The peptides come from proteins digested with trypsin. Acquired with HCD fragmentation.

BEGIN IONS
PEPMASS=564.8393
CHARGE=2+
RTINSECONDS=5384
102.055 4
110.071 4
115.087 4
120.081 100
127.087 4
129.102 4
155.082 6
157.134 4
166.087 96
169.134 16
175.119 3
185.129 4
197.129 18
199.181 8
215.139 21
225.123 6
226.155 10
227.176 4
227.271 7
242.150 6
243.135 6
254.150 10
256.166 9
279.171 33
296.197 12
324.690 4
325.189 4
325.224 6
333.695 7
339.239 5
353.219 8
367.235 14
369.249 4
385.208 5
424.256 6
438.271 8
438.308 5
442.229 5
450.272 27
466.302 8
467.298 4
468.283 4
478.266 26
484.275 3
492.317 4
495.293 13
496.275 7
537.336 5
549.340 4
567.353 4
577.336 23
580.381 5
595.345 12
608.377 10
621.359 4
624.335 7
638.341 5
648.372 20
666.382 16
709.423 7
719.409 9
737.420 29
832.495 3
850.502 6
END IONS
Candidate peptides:
- ELGPVVAALLF	secure
Mods: none
Formula: C55H89N11O14
Precursor mass error: +4.4 ppm
Explained intensity: 76%
Cleavages seen: 7 of 10
Neutral mass: 1127.664 Da
Order taken from the database: E1-L2, G3-V5
Annotated peaks: a1 102.055 | imm(F) 120.081 | internal-GP-CO 127.087 | internal-GP 155.082 | internal-AL-CO 157.134 | y1 166.087 | internal-PV-CO 169.134 | internal-AL 185.129 | internal-PV 197.129 | internal-LL-CO 199.181 | a2 215.139 | b2-H2O 225.123 | internal-LL 227.176 | internal-VAA 242.150 | b2 243.135 | internal-GPV 254.150 | internal-AAL 256.166 | y2 279.171 | internal-PVV 296.197 | internal-GPVV 353.219 | internal-LGPV 367.235 | internal-AALL 369.249 | internal-PVVAA 438.271 | a5 468.283 | b5-H2O 478.266 | b5 496.275 | a6 567.353 | b6-H2O 577.336 | b6 595.345 | b7-H2O 648.372 | b7 666.382 | a8 709.423 | b8-H2O 719.409 | b8 737.420 | b9-H2O 832.495 | b9 850.502